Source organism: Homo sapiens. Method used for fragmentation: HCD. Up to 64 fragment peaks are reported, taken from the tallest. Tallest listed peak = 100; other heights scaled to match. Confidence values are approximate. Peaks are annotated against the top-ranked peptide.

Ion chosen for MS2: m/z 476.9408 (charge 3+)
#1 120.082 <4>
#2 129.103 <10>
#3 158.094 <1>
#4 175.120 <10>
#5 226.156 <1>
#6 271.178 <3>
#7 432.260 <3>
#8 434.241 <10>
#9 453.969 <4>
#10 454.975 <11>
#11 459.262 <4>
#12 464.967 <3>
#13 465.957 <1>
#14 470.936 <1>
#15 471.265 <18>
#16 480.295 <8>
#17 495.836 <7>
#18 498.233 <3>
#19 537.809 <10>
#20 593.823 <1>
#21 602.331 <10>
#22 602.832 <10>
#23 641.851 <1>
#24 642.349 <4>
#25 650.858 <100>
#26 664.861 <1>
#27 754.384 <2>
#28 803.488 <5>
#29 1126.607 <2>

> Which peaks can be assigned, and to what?
- y11²⁺, 650.858
- precursor-NH3³⁺, 471.265
- y11³⁺, 434.241
- y10²⁺ iso1, 602.832
- y10²⁺, 602.331
- y1, 175.120
- y9²⁺, 537.809
- y8²⁺, 480.295
- y7, 803.488
- immonium F, 120.082
- y11-NH3²⁺, 642.349
- y2-NH3, 271.178
- internal-PEDR, 498.233
- y10-NH3²⁺, 593.823
- precursor-H2O³⁺, 470.936
- y1-NH3, 158.094
- b2, 226.156
- y11-H2O²⁺, 641.851

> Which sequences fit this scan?
KPEDRPTFVALR (almost certain)